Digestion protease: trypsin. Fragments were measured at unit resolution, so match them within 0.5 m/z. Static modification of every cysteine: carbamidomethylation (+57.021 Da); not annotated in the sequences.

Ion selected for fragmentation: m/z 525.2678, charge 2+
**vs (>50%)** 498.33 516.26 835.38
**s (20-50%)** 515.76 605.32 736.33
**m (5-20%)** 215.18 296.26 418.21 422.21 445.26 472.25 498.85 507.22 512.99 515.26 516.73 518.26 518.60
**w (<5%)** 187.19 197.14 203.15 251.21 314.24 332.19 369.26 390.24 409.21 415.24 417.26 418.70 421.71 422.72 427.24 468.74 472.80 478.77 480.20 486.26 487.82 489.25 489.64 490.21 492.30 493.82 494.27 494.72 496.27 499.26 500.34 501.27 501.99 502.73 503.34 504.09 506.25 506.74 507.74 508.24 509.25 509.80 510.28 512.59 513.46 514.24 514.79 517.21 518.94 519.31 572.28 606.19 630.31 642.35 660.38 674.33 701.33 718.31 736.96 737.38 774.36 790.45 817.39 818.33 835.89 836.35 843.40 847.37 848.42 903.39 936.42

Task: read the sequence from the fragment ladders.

The precursor's neutral mass is 1048.521 Da, given m/z 525.2678 and charge 2+.

y series, read from the C-terminus, beginning at water plus a proton (19.018):
y 390.24: +371.22 = a gap that this step does not resolve
y 518.26: +128.02 = K/Q
y 605.32: +87.06 = S
y 736.33: +131.01 = M
y 835.38: +99.05 = V
y 936.42: +101.04 = T
The whole peptide (MH+) lies 113.11 above the last y ion, matching L/I

b series | from N-terminus | start H+ (1.007):
b2 215.18: +214.17 = a gap (could be D + V, or L/I + T, in either order)
b3 314.24: +99.06 = V
b4 445.26: +131.02 = M
b 903.39: +458.13 = a gap that this step does not resolve
Last b ion to MH+ minus water: 128.13 = K/Q

Across the two ladders, b 903.39 to the complement of y 390.24: 243.09 = a gap (could be D + K/Q, or E + N, or G + W, or R + S, in either order)

Reading, N- to C-terminus: LTVMS(K/Q){243.09}(K/Q) (unresolved stretches are given as masses). L stands for leucine or isoleucine, which have the same mass.

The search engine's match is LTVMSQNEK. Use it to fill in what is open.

243.09 = NE (calculated 243.086)
Calculated mass 1048.522 Da; observed 1048.521 Da.

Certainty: confident, 99%
Peak identities:
ion	m/z
a2	187.19
b2-H2O	197.14
b2	215.18
b3-H2O	296.26
b3	314.24
y3	390.24
a4	417.26
y7²⁺	418.21
b4-H2O	427.24
b4	445.26
y8²⁺	468.74
b5-NH3	515.26
p-H2O²⁺	516.26
y4	518.26
y5	605.32
y5+i	606.19
y6	736.33
y7	835.38
b8	903.39
y8	936.42